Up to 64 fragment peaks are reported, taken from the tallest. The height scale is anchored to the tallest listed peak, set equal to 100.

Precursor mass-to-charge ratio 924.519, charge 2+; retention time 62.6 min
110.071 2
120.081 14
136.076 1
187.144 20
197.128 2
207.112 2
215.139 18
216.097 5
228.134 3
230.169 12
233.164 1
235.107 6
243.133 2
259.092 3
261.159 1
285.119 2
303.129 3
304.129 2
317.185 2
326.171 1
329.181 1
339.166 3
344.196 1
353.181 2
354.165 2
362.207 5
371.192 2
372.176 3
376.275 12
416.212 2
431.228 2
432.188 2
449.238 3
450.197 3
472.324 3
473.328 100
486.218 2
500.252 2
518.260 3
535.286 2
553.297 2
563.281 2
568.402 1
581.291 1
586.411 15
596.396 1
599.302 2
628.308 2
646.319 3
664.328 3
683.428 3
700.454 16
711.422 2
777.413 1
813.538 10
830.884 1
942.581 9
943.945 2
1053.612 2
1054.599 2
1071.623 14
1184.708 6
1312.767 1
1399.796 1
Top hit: TLFSSQIEELNLPK[TMT6plex]
Certainty: 99%
Chemical formula: C81[13C]4H139N18[15N]O26
Share of listed intensity explained: 90%
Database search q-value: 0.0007
Taxon: Mus musculus
Peak assignments: 473.328 y2 | 187.144 a2 | 215.139 b2 | 700.454 y4 | 586.411 y3 | 1071.623 y7 | 120.081 immonium F | 376.275 y1 | 230.169 cleaved tag | 813.538 y5 | 942.581 y6 | 1184.708 y8 | 235.107 int. FS | 362.207 b3 | 216.097 int. SQ | 372.176 int. IEE | 450.197 int. FSSQ | 646.319 b6-H2O | 518.260 b5-H2O | 664.328 b6 | 228.134 int. LN | 303.129 int. SSQ | 259.092 int. EE | 449.238 b4 | 683.428 y4-NH3 | 207.112 int. FS-CO | 1053.612 y7-H2O | 1054.599 y7-NH3 | 371.192 int. QIE | 431.228 b4-H2O | 243.133 int. IE | 416.212 int. SSQI | 353.181 int. QIE-H2O | 197.128 b2-H2O | 285.119 int. SSQ-H2O | 354.165 int. IEE-H2O | 486.218 int. EELN | 329.181 int. SQI | 1312.767 y9 | 777.413 b7 | 1399.796 y10 | 344.196 b3-H2O | 261.159 int. LF | 233.164 int. LF-CO | 568.402 y3-H2O

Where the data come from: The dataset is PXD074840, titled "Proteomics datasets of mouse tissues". Organism of origin: Mus musculus. The sample: strain: C57BL/6N; sex: male and female mixed in TMT set. The digestion used trypsin. Note that the data were acquired on Orbitrap Exploris 240 with HCD fragmentation.